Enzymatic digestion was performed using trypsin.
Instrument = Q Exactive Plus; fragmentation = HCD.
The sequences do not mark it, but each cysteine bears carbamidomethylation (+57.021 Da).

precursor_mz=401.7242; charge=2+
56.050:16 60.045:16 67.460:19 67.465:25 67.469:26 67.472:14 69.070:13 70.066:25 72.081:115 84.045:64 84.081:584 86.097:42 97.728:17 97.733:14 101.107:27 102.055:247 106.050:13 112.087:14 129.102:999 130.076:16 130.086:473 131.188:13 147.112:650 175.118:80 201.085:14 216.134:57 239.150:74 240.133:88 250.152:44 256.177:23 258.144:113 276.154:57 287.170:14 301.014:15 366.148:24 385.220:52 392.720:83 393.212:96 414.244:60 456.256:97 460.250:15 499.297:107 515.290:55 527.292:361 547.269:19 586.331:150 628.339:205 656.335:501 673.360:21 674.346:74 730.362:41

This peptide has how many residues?
7 residues long.

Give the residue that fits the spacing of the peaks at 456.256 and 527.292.
Observed 71.036, residue mass 71.037, matched to alanine (A).

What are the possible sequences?
#1 VREAAEK 0.98

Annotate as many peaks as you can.
* 72.081 = imm V
* 84.045 = imm E-H2O
* 84.081 = imm K-NH3
* 101.107 = imm K
* 102.055 = imm E
* 112.087 = imm R-NH3
* 129.102 = y(1)-H2O
* 130.086 = y(1)-NH3
* 147.112 = y(1)
* 201.085 = int. EA
* 239.150 = b(2)-NH3
* 256.177 = b(2)
* 258.144 = y(2)-H2O
* 276.154 = y(2)
* 385.220 = b(3)
* 392.720 = p-H2O²⁺
* 393.212 = p-NH3²⁺
* 456.256 = b(4)
* 499.297 = a(5)
* 527.292 = b(5)
* 547.269 = y(5)
* 628.339 = a(6)
* 656.335 = b(6)

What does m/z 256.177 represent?
At m/z 256.177: b(2), corresponding to the first 2 residues (VR), charge 1+.

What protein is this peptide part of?
Stress-70 protein, mitochondrial (HSPA9, P38646), residues 308 to 314.